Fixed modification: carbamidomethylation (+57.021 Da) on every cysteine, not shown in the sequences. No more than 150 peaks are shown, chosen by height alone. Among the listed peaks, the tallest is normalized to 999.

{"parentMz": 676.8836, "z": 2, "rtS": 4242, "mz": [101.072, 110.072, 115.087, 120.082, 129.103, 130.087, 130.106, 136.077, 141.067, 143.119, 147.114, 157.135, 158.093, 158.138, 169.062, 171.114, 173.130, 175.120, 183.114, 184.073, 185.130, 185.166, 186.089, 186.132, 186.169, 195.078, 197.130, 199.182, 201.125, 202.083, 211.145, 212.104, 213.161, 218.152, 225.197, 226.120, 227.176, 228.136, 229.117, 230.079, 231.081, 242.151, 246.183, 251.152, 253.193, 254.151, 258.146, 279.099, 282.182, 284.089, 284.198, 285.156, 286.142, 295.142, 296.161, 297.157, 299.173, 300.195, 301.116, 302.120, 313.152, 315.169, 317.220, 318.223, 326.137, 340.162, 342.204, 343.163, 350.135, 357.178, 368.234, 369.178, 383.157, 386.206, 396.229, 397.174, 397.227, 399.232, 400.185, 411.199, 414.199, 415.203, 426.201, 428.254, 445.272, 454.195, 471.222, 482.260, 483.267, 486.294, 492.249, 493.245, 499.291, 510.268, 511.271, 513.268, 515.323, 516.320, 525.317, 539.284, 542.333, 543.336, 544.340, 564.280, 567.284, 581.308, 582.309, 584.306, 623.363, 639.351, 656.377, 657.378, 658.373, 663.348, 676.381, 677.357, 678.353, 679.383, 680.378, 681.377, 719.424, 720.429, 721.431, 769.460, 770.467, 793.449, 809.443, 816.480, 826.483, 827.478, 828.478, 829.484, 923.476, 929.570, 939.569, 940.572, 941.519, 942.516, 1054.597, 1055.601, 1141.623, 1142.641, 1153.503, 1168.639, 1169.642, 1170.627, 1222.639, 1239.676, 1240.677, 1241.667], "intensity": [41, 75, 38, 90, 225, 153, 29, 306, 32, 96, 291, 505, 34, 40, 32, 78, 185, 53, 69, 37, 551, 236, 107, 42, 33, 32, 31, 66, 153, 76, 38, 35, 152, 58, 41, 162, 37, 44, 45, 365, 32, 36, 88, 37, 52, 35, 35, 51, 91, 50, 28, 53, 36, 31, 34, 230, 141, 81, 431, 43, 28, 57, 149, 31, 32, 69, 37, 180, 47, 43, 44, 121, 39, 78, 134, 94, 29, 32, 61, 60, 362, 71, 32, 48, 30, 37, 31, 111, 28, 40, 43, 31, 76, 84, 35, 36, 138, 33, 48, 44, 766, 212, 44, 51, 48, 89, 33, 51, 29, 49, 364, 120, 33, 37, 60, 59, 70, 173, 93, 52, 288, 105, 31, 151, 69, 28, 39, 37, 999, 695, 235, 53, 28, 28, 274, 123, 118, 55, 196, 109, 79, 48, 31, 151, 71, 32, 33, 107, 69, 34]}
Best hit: IANDLGLNPQAVK
Posterior probability: 99%
Mods: none | Molecular formula: C59H101N17O19 | Precursor mass error: +4.9 ppm | Intensity explained: 60% | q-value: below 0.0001 | Source protein: M-AAA protease subunit (CAALFM_C200700WA, Q5AD10) | Residues: 100-112 | Species: Candida albicans | Neutral mass: 1351.753 Da
Interpreted peaks:
101.072 immonium Q
129.103 y1-H2O
130.087 y1-NH3
130.106 y1-H2O+i
143.119 internal LG-CO
147.114 y1
157.135 a2
158.093 internal AN-CO
158.138 a2+i
171.114 internal LG
185.130 b2
186.089 internal AN
186.132 b2+i
202.083 internal ND-CO
212.104 internal NP
226.120 internal PQ
228.136 internal LN
230.079 internal ND
231.081 internal ND+i
246.183 y2
284.198 internal LGL
285.156 internal GLN
286.142 internal DLG
297.157 internal PQA
299.173 b3
300.195 y3-NH3
301.116 internal AND
302.120 internal AND+i
317.220 y3
318.223 y3+i
340.162 internal NPQ
343.163 internal NDL
386.206 a4
396.229 internal PQAV
397.174 b4-NH3
400.185 internal NDLG
411.199 internal NPQA
414.199 b4
415.203 b4+i
428.254 y4-NH3
542.333 y5
543.336 y5+i
544.340 y5+2i
567.284 b6-NH3
584.306 b6
639.351 y6-NH3
656.377 y6
657.378 y6+i
679.383 b7-H2O
769.460 y7
770.467 y7+i
826.483 y8
939.569 y9
940.572 y9+i
1054.597 y10
1055.601 y10+i
1168.639 y11
1169.642 y11+i
1222.639 y12-NH3
1239.676 y12
1240.677 y12+i

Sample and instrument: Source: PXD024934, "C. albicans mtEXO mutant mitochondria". The sample comes from Candida albicans. The sample: material: isolated mitochondria; extract: FASP trypsin digest. Proteins were cut into peptides with trypsin. The peptide ions were fragmented by HCD; the mass spectrometer was LTQ Orbitrap Elite.